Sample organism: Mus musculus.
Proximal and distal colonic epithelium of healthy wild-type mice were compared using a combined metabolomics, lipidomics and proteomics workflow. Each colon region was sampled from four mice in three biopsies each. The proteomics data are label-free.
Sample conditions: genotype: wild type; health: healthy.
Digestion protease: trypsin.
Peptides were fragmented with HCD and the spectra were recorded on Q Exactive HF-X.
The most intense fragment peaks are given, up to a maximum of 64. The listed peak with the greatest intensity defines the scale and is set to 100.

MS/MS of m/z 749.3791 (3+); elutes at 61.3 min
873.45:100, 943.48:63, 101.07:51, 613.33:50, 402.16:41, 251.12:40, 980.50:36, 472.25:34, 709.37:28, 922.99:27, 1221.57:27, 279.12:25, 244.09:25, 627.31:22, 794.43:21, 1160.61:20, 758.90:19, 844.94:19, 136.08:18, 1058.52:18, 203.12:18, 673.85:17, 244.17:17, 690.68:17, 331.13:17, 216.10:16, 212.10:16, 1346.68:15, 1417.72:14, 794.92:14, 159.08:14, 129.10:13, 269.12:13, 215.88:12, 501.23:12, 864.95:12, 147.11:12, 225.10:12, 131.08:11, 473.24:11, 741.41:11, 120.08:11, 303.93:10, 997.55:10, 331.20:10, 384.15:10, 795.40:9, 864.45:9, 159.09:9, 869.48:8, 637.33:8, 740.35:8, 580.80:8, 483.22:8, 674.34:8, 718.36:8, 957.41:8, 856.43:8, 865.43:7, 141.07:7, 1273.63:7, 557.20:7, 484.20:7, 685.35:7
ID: ASQDVGTAVAWYQQKPGQSPK (near certain, 99%)
Modifications: none
Formula: C99H152N28O32
Theoretical neutral mass: 2245.1127 Da
Mass error: +1.2 ppm
Matched intensity: 61%
Bonds covered: 15 of 20
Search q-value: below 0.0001
Protein: Immunoglobulin kappa variable 6-23 (Igkv6-23, A0A140T8N5)
Location: 45-65
Taxon: Mus musculus
Precursor neutral mass: 2245.115 Da
Residues the ladder does not order: A1-S2, T7-A8, Q14-K15, P16-Q18
Ion assignments: 147.11 y1 +K | 244.17 y2 +P | 331.20 y3 +S | 613.33 y6 +PGQ | 869.48 y8 +QK | 997.55 y9 +Q | 1160.61 y10 +Y | 580.80 y10++ | 1346.68 y11 +W | 673.85 y11++ | 1417.72 y12 +A | 709.37 y12++ | 758.90 y13++ +V | 844.94 y15++ +TA | 873.45 y16++ +G | 922.99 y17++ +V | 980.50 y18++ +D | 159.08 b2 +AS | 402.16 b4 +QD | 501.23 b5 +V | 129.10 y1-H2O | 864.45 y16-H2O++ | 141.07 b2-H2O | 269.12 b3-H2O | 384.15 b4-H2O | 483.22 b5-H2O | 484.20 b5-NH3 | 131.08 a2 | 473.24 a5 | 216.10 int. SQ | 244.09 int. QD | 331.13 int. SQD | 101.07 immonium Q | 136.08 immonium Y | 159.09 immonium W | 864.95 y16-H2O++ iso1